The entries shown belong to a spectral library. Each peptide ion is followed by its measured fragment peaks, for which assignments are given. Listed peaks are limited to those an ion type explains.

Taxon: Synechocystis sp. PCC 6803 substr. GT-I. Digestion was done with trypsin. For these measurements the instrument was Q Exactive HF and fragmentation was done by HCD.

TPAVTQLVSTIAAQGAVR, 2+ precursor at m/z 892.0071
[
169.097/7 = internal PA
171.113/13 = a2
175.119/15 = y1
199.108/17 = b2
230.114/6 = internal TQ
252.134/5 = b3-H2O
268.165/13 = internal PAV
270.145/58 = b3
341.219/22 = a4
343.198/5 = internal TQL
351.203/10 = b4-H2O
369.213/38 = b4
402.246/11 = y4
442.266/9 = a5
452.250/10 = b5-H2O
470.260/13 = b5
497.272/6 = internal PAVTQ
530.305/9 = y5
580.308/13 = b6-H2O
598.320/18 = b6
601.341/13 = y6
610.357/9 = internal PAVTQL
672.380/29 = y7
683.409/8 = a7
693.397/10 = b7-H2O
711.404/24 = b7
785.463/17 = y8
792.461/6 = b8-H2O
810.473/14 = b8
841.479/6 = y17(2+)
883.000/5 = precursor-H2O(2+)
883.495/7 = precursor-NH3(2+)
886.511/23 = y9
973.543/100 = y10
1072.611/92 = y11
1185.695/56 = y12
1313.753/34 = y13
1414.802/81 = y14
1513.872/13 = y15
1584.909/10 = y16
]
Confidence: almost certain

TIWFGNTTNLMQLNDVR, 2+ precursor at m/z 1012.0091
[
159.092/100 = Imm-W
175.119/51 = y1
187.144/49 = a2
197.129/9 = b2-H2O
215.139/35 = b2
228.134/21 = internal NL
274.188/48 = y2
306.161/39 = internal WF-CO
334.155/9 = internal WF
401.219/31 = b3
503.257/17 = y4
616.341/19 = y5
744.399/40 = y6
875.441/50 = y7
988.523/18 = y8
1102.569/34 = y9
1203.620/36 = y10
1304.659/25 = y11
1418.705/27 = y12
1458.693/10 = y13-NH3
1475.727/79 = y13
1605.761/8 = y14-NH3
1622.804/31 = y14
1623.795/42 = y14+i
1808.874/16 = y15
]
Confidence: almost certain